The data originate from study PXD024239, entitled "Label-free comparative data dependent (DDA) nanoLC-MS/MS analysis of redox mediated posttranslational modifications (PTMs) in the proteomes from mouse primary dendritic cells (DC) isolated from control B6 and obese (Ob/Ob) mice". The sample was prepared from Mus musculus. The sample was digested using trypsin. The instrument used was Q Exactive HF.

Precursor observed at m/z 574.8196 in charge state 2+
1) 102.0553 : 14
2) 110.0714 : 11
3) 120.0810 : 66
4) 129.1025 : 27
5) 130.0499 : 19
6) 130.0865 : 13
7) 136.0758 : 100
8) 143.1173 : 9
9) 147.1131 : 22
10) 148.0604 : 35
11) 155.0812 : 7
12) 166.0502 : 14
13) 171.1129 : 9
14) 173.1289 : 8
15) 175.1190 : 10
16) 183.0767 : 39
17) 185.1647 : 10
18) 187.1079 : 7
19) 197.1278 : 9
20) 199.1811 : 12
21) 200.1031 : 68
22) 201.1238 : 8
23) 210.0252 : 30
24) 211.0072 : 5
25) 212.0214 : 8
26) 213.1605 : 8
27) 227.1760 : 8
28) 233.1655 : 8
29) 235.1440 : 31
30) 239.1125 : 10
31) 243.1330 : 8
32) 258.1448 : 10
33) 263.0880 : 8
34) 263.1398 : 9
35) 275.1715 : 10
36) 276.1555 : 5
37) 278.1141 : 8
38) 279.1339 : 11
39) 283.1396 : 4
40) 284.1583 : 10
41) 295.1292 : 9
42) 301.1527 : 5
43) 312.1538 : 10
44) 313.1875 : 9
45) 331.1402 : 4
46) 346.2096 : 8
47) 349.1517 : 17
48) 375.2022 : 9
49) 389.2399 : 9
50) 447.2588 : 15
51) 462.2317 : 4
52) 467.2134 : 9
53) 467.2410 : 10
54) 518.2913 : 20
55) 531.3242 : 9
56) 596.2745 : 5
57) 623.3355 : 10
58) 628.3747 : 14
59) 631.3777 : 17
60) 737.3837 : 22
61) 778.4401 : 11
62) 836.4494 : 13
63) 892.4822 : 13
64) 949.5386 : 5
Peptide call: AQLVNSFLEK
P(correct): 99%
Modifications: none
Molecular formula: C52H85N13O16
Theoretical neutral mass: 1147.6237 Da
Error: +0.8 ppm
Share of listed intensity explained: 38%
Bond coverage: 7 of 9
Protein: RRP12-like protein (Rrp12, Q6P5B0)
Residues: 727-736
Species: Mus musculus
Neutral mass: 1147.625 Da
Specificity: one end was not made by the enzyme
Order taken from the database: A1-Q2, S6-F7
Peak identities: {"102.0553": "immonium E", "120.0810": "immonium F", "129.1025": "y1-H2O", "130.0865": "y1-NH3", "147.1131": "y1", "183.0767": "b2-NH3", "200.1031": "b2", "258.1448": "y2-H2O", "276.1555": "y2", "283.1396": "internal VNS-H2O", "301.1527": "internal VNS", "313.1875": "b3", "331.1402": "internal NSF-H2O", "349.1517": "internal NSF", "389.2399": "y3", "462.2317": "internal NSFL", "623.3355": "y5", "737.3837": "y6", "836.4494": "y7", "949.5386": "y8"}